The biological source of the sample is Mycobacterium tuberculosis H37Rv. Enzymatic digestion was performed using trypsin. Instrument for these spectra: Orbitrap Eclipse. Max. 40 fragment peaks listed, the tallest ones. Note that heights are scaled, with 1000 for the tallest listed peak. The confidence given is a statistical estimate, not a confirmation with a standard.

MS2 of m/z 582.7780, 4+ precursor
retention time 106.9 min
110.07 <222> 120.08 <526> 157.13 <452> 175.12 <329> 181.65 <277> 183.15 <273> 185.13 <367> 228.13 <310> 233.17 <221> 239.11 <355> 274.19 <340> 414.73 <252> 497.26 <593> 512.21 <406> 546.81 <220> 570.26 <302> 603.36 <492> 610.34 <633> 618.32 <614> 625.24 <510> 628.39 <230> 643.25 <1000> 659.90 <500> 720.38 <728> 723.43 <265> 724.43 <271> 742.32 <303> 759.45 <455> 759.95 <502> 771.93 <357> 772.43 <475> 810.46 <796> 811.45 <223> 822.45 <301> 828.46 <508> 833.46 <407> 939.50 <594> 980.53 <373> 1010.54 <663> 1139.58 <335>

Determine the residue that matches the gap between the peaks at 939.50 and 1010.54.
A residue mass of 71.04, that of alanine (A), matches the observed gap of 71.04.

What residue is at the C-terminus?
Arginine (R)

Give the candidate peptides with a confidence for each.
THADSMVSSATTEAESILNHAR [0.99]

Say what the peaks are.
175.12 is y1 | 497.26 is y4 | 610.34 is y5 | 723.43 is y6 | 810.46 is y7 | 939.50 is y8 | 1010.54 is y9 | 1139.58 is y10 | 239.11 is b2 | 512.21 is b5 | 643.25 is b6 | 742.32 is b7 | 625.24 is b6-H2O | 228.13 is int LN | 110.07 is imm H